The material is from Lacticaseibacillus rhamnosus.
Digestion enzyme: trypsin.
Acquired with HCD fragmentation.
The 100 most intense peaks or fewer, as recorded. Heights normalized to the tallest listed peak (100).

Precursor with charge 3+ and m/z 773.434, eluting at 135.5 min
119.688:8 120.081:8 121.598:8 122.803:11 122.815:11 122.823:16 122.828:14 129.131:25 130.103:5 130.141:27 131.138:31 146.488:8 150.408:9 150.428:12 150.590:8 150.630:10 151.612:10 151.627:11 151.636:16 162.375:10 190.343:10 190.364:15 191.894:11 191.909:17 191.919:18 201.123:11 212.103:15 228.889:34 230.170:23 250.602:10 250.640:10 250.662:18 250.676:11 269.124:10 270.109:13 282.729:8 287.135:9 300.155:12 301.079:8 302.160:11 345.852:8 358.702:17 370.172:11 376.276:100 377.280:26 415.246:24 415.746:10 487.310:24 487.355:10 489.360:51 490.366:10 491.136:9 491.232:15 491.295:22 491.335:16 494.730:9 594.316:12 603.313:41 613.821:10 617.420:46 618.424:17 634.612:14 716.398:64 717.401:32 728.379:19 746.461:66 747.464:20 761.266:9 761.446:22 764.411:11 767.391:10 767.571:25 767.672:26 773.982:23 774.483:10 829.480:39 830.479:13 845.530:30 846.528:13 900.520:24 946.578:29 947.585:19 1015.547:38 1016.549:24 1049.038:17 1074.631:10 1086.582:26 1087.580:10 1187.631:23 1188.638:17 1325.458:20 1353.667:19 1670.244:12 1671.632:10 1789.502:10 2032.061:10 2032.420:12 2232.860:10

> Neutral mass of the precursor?
Applying (m/z − 1.00728) × 3 yields 2317.280 Da.

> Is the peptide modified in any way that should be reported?
Yes - a TMT 6/10/11-plex tag on the N-terminus and a TMT 6/10/11-plex tag on K17.

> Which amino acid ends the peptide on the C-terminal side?
The residue is lysine (K).

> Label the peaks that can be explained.
129.131: reporter ion, 130.141: reporter ion, 131.138: reporter ion, 230.170: intact tag, 269.124: internal TGQ-H2O, 287.135: internal TGQ, 300.155: internal LAD, 376.276: y1, 377.280: y1 isotope, 489.360: y2, 490.366: y2 isotope, 603.313: b3, 617.420: y3, 618.424: y3 isotope, 716.398: b4, 717.401: b4 isotope, 746.461: y4, 747.464: y4 isotope, 829.480: b5, 830.479: b5 isotope, 845.530: y5, 846.528: y5 isotope, 900.520: b6, 946.578: y6, 947.585: y6 isotope, 1015.547: b7, 1016.549: b7 isotope, 1074.631: y7, 1086.582: b8, 1087.580: b8 isotope, 1187.631: b9, 1188.638: b9 isotope

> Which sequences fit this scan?
[TMT6plex]-MNQILADATGQTVEQIK[TMT6plex]
Probability correct: 99%
Lower-ranked matches: none found

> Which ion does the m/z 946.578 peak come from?
Peak at m/z 946.578, assigned y6: the last 6 residues (TVEQIK), charge 1+.

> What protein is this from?
ATP-dependent Clp protease proteolytic subunit (clpP, A0A0D6UC04), residues 149 to 165.

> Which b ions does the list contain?
b3, b4, b5, b6, b7, b8 and b9.